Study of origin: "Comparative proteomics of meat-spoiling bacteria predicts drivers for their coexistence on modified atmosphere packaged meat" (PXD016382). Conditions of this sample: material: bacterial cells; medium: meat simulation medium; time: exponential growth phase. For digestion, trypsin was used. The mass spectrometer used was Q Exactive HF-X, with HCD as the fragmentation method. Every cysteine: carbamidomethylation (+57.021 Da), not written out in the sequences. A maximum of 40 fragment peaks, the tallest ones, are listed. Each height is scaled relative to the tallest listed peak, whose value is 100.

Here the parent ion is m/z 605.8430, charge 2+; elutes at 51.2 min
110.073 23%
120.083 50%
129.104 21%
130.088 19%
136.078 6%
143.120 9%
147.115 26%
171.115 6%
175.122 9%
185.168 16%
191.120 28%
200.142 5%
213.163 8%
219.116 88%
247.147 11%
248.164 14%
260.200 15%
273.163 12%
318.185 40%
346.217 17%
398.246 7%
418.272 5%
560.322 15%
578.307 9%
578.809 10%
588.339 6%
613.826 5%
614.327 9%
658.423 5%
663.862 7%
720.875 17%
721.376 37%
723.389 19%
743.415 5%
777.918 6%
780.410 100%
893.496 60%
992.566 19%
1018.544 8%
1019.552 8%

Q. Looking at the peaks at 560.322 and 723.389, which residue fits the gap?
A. Gap: 163.067 | Match: tyrosine (Y) | Residue mass: 163.063

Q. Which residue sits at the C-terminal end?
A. Arginine, R.

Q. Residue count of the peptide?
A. Residue count: 11.

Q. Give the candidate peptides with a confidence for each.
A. FAVLGYSNALR - 0.99

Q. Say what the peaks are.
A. 175.12 -> y1 | 560.32 -> y5 | 723.39 -> y6 | 780.41 -> y7 | 893.50 -> y8 | 992.57 -> y9 | 219.12 -> b2 | 318.19 -> b3 | 1018.54 -> b10-18 | 191.12 -> a2 | 143.12 -> internal-AV-28 | 171.12 -> internal-AV | 185.17 -> internal-VL-28 | 213.16 -> internal-VL | 120.08 -> imm(F) | 136.08 -> imm(Y) | 1019.55 -> b10-18 13C

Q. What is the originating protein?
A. SDR family oxidoreductase (MX635_06055, A0AAW8RCV4, Carnobacterium divergens), residues 165 to 175; it is shared, with other genes numbering 2.

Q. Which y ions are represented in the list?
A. y1, y5, y6, y7, y8 and y9.

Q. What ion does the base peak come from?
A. The m/z 780.410 peak is y7, meaning the last 7 residues (GYSNALR), charge 1+.